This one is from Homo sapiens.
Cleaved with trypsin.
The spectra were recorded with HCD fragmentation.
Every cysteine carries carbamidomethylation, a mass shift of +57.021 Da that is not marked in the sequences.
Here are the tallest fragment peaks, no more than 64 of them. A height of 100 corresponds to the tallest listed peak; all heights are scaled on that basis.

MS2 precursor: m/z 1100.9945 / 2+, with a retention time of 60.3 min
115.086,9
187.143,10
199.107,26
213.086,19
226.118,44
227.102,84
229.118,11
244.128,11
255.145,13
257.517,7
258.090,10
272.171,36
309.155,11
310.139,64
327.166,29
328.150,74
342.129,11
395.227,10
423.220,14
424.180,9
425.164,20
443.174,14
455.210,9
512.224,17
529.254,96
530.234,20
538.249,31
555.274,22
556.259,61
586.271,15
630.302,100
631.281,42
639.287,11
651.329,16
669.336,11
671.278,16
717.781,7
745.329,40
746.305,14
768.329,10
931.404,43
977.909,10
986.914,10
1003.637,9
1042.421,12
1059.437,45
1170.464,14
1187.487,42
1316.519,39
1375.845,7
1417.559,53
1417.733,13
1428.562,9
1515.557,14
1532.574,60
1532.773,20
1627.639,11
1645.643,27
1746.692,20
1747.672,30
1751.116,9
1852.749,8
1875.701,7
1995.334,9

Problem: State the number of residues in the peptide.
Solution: A total of 18 residues.

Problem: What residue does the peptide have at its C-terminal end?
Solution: R = arginine.

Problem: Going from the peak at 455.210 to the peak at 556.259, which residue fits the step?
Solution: It works out to 101.049, which fits threonine (T) (residue mass 101.048).

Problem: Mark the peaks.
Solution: 272.17 -> y2 +PR, 529.25 -> y4 +PC, 630.30 -> y5 +T, 745.33 -> y6 +D, 931.40 -> y7 +W, 229.12 -> b2 +LD, 455.21 -> b4 +PQ(deam), 556.26 -> b5 +T, 255.15 -> y2-NH3, 512.22 -> y4-NH3, 538.25 -> b5-H2O, 651.33 -> b6-H2O, 310.14 -> internal-PQ(deam)T-H2O, 328.15 -> internal-PQ(deam)T, 342.13 -> internal-DPQ(deam), 443.17 -> internal-DPQ(deam)T

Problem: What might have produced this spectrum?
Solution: LDPQ(deam)TLDTEQQWDTPCPR [98%]

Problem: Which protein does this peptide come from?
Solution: Olfactomedin-like protein 3 (OLFML3, Q9NRN5), residues 301 to 318.